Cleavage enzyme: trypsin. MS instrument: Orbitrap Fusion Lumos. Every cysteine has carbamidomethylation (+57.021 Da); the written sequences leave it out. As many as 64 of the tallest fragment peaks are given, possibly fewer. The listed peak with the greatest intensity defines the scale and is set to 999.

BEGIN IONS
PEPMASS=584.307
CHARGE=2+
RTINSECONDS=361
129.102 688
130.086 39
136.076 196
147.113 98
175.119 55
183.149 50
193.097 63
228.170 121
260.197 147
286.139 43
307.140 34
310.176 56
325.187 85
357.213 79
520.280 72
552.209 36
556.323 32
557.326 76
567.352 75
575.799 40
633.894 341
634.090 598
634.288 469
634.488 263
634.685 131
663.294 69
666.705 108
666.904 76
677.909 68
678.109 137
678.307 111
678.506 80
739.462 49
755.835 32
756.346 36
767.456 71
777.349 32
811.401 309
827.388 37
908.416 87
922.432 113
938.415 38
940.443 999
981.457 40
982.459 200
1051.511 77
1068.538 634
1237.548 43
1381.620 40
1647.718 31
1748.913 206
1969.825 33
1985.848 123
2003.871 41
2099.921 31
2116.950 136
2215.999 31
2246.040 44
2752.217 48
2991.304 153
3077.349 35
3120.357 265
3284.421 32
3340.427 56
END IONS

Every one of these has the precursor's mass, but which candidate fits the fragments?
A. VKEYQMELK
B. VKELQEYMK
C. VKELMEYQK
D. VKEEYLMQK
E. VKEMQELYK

Answer: A

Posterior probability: 0.99
Fragment annotation: y1-H2O at 129.102, y1-NH3 at 130.086, imm. Y at 136.076, y1 at 147.113, b2 at 228.170, y2 at 260.197, b3 at 357.213, b4 at 520.280, int. EYQM at 552.209, precursor-NH3²⁺ at 575.799, y6 at 811.401, b7 at 908.416, y7-H2O at 922.432, y7 at 940.443, y8-NH3 at 1051.511, y8 at 1068.538